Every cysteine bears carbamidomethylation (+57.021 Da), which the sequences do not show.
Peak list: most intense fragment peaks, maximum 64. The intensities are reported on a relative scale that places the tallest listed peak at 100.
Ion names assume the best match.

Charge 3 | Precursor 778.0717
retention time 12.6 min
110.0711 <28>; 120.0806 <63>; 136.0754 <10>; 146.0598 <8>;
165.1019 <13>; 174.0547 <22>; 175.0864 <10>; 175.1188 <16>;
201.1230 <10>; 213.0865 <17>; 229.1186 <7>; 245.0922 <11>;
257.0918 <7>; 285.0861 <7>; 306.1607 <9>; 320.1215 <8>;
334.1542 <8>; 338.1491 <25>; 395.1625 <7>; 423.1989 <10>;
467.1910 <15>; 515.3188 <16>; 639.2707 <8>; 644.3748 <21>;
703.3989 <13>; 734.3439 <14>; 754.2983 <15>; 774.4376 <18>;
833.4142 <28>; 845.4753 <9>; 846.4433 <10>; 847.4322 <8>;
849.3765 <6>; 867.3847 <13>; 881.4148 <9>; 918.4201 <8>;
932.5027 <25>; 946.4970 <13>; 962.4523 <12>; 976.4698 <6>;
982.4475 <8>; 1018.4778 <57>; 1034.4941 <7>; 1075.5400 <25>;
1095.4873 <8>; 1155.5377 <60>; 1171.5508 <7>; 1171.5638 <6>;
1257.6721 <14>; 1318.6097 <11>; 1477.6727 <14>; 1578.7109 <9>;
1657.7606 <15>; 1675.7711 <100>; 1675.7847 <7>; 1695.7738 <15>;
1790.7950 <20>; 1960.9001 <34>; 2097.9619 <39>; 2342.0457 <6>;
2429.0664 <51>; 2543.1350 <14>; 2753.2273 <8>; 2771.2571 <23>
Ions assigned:
515.3188	y5
703.3989	y7
774.4376	y8
845.4753	y9
932.5027	y10
1257.6721	y13
395.1625	b4
734.3439	b7
833.4142	b8
946.4970	b9
1075.5400	b10
201.1230	y4-NH3^2+
110.0711	H immonium
Assignment: GEHAPELVLEPDISAASTPLASK
Est. probability: 90%
Chemical formula: C102H166N26O36 | Monoisotopic mass: 2331.1958 Da | Error: -1.1 ppm | Explained intensity: 20% | Backbone bonds with an ion: 10 of 22 | Order not fixed by the main ion series: G1-A4, P5-L7, P11-I13, S17-T18, P19-K23

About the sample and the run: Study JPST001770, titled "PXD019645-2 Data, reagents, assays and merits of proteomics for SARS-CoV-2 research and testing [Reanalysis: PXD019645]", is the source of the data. The proteins had been digested by trypsin. Recorded on Orbitrap Fusion Lumos.